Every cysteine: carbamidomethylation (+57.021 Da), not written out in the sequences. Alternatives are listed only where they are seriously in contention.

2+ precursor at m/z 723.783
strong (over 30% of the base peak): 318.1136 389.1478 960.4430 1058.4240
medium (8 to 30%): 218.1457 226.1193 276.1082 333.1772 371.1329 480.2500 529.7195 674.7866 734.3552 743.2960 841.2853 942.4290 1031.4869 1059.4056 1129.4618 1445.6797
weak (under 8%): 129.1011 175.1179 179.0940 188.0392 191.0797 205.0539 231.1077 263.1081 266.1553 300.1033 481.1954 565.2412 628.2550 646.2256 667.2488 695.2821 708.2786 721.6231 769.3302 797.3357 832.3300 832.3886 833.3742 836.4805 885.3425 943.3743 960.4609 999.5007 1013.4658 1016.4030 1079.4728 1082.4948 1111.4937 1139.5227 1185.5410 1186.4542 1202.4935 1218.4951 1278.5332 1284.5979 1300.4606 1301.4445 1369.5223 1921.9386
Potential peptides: {"[+42.0106]-AGM[+15.9949]APEGS[+79.9663]QFDAK": "99%"}
Molecular formula: C57H88N15O25PS
Calculated mass: 1445.5534 Da
Explained intensity: 65%
Stretches of unproven order: G2-M3, G7-Q9
Fragment assignments:
ion	m/z
y2	218.1457
y3	333.1772
y4	480.2500
y7	832.3300
y8^2	481.1954
y9	1058.4240
y9^2	529.7195
y10	1129.4618
y10^2	565.2412
y12^2	667.2488
b3	318.1136
b4	389.1478
b12	1300.4606
y7-H3PO4	734.3552
y8-H2O	943.3743
y9-H3PO4	960.4430
y10-H3PO4	1031.4869
b3-H2O	300.1033
b4-H2O	371.1329
b10-H3PO4	1016.4030
b12-H3PO4	1202.4935
precursor-H3PO4^2	674.7866

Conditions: Sample conditions: organism: Hordeum vulgare; strain: Golden Promise; material: embryo; extract: phosphopeptide enrichment (HAMMOC, titania). Digestion of the proteins employed trypsin. MS/MS acquired on TripleTOF 5600.